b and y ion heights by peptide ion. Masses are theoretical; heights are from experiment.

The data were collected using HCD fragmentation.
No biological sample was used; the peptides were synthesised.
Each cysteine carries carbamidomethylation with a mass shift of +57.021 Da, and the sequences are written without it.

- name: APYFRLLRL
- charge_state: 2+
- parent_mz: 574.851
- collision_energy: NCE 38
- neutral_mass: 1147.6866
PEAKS
132.102,17 [y1+] 169.097,100 [b2+] 288.203,30 [y2+] 332.160,23 [b3+] 374.711,5 [b6++] 401.287,43 [y3+] 409.274,12 [y6++] 490.806,11 [y7++] 509.303,89 [b8++] 514.371,54 [y4+]
539.332,49 [y8++] 635.330,30 [b5+] 748.414,20 [b6+] 861.498,48 [b7+] 980.604,10 [y7+]

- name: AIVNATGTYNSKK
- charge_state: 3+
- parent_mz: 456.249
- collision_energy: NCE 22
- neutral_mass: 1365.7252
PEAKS
147.113,1 [y1+] 185.128,18 [b2+] 275.208,1 [y2+] 284.197,2 [b3+] 320.177,1 [y5++] 362.240,1 [y3+] 370.701,1 [y6++] 398.240,1 [b4+] 449.735,3 [y8++] 469.277,1 [b5+]
485.254,6 [y9++] 542.275,24 [y10++] 591.809,100 [y11++] 639.346,1 [y5+] 648.351,3 [y12++] 740.394,1 [y6+] 797.415,3 [y7+] 898.463,3 [y8+] 969.500,2 [y9+]

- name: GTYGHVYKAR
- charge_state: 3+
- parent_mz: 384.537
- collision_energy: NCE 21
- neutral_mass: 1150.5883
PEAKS
159.076,10 [b2+] 175.119,1 [y1+] 246.156,1 [y2+] 269.161,1 [y4++] 374.251,2 [y3+] 387.224,9 [y6++] 415.735,29 [y7++] 497.267,100 [y8++] 537.314,7 [y4+] 547.791,1 [y9++]
636.383,5 [y5+]

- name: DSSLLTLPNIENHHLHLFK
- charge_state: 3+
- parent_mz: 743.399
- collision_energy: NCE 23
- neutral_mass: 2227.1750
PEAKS
203.066,4 [b2+] 290.098,9 [b3+] 294.181,1 [y2+] 403.182,17 [b4+] 407.265,1 [y3+] 516.266,15 [b5+] 523.288,1 [y8++] 544.324,1 [y4+] 617.314,4 [b6+] 657.408,1 [y5+]
701.373,2 [y11++] 730.398,2 [b7+] 749.899,63 [y12++] 794.467,1 [y6+] 806.441,26 [y13++] 856.965,100 [y14++] 913.507,68 [y15++] 970.049,11 [y16++] 1013.565,7 [y17++] 1174.612,1 [y9+]

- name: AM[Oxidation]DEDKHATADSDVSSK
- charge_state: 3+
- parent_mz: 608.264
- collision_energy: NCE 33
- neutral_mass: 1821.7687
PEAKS
147.113,32 [y1+] 219.080,31 [b2+] 321.177,54 [y3+] 420.245,67 [y4+] 622.304,34 [y6+] 623.307,37 [y12++] 737.331,42 [y7+] 745.342,32 [y14++] 802.855,100 [y15++] 808.368,37 [y8+]
909.416,64 [y9+] 980.453,39 [y10+]

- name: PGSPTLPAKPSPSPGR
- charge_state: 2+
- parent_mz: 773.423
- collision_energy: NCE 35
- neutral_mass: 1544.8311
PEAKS
155.081,22 [b2+] 175.119,18 [y1+] 242.114,23 [b3+] 329.193,6 [y3+] 339.166,4 [b4+] 416.225,5 [y4+] 440.214,10 [b5+] 497.277,11 [y10++] 513.278,8 [y5+] 553.298,14 [b6+]
553.819,3 [y11++] 600.310,5 [y6+] 652.870,20 [y13++] 696.386,8 [y14++] 697.363,52 [y7+] 724.896,5 [y15++] 825.458,9 [y8+] 896.495,8 [y9+] 993.548,100 [y10+] 1106.632,5 [y11+]
1207.679,4 [y12+] 1304.732,7 [y13+] 1448.786,2 [y15+]

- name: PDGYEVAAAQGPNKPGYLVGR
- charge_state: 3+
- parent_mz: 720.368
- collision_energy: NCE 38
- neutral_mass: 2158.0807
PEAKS
175.119,22 [y1+] 213.087,35 [b2+] 232.140,9 [y2+] 270.108,43 [b3+] 331.209,8 [y3+] 381.219,4 [y7++] 433.172,9 [b4+] 444.293,7 [y4+] 550.814,3 [y10++] 562.214,15 [b5+]
579.325,6 [y11++] 607.356,3 [y5+] 643.354,4 [y12++] 661.283,6 [b6+] 664.378,10 [y6+] 678.873,9 [y13++] 714.391,9 [y14++] 732.320,5 [b7+] 749.910,12 [y15++] 761.430,100 [y7+]
799.444,5 [y16++] 803.357,3 [b8+] 889.525,9 [y8+] 1003.568,3 [y9+] 1031.521,3 [y20++] 1100.621,17 [y10+] 1157.643,33 [y11+] 1285.701,9 [y12+] 1356.738,10 [y13+] 1427.775,5 [y14+]
1498.812,8 [y15+]

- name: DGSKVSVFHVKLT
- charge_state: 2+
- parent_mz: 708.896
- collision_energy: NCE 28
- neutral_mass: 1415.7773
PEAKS
120.066,2 [y1+] 173.056,1 [b2+] 233.150,6 [y2+] 260.088,2 [b3+] 361.245,37 [y3+] 388.183,10 [b4+] 460.313,10 [y4+] 479.243,31 [b9++] 487.251,22 [b5+] 528.777,24 [b10++]
574.283,5 [b6+] 579.356,6 [y10++] 592.825,75 [b11++] 597.372,9 [y5+] 622.872,4 [y11++] 649.367,100 [b12++] 651.382,34 [y12++] 673.352,6 [b7+] 744.440,10 [y6+] 820.420,8 [b8+]
843.509,3 [y7+] 930.541,19 [y8+] 957.479,11 [b9+] 1029.609,11 [y9+] 1056.547,19 [b10+] 1157.704,1 [y10+] 1184.642,2 [b11+]

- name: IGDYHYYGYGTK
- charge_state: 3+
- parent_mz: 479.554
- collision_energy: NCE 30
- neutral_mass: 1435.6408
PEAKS
147.113,14 [y1+] 171.113,8 [b2+] 248.160,7 [y2+] 286.140,1 [b3+] 293.635,1 [b5++] 305.182,13 [y3+] 375.166,1 [b6++] 468.245,6 [y4+] 494.730,39 [y8++] 525.267,17 [y5+]
576.261,34 [y9++] 586.262,2 [b5+] 633.775,7 [y10++] 662.286,100 [y11++] 688.330,28 [y6+] 851.393,43 [y7+] 969.410,1 [b8+] 988.452,8 [y8+] 1151.516,1 [y9+]

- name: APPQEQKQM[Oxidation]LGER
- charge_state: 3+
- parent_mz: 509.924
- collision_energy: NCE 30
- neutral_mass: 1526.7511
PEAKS
169.097,16 [b2+] 175.119,3 [y1+] 266.150,1 [b3+] 304.162,1 [y2+] 311.155,1 [y5++] 361.183,4 [y3+] 375.184,1 [y6++] 394.208,1 [b4+] 439.232,1 [y7++] 454.235,14 [b8++]
474.267,3 [y4+] 503.261,1 [y8++] 523.251,1 [b5+] 567.782,3 [y9++] 621.302,3 [y5+] 631.812,6 [y10++] 651.310,1 [b6+] 680.338,100 [y11++] 728.864,3 [y12++] 749.361,3 [y6+]
779.405,1 [b7+] 877.456,2 [y7+] 1005.515,1 [y8+] 1134.557,2 [y9+]

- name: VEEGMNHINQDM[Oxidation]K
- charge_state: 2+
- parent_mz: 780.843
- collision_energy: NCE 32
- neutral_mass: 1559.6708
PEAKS
147.113,22 [y1+] 229.118,73 [b2+] 294.148,100 [y2+] 358.161,8 [b3+] 409.175,7 [y3+] 537.234,7 [y4+] 602.266,27 [y10++] 634.272,8 [b11++] 651.277,50 [y5+] 660.266,7 [b6+]
666.787,47 [y11++] 731.308,21 [y12++] 764.361,27 [y6+] 797.325,51 [b7+] 901.420,24 [y7+] 910.409,44 [b8+] 1015.463,26 [y8+] 1024.452,17 [b9+] 1146.503,6 [y9+] 1152.510,17 [b10+]
1203.525,24 [y10+] 1267.537,44 [b11+] 1332.567,7 [y11+]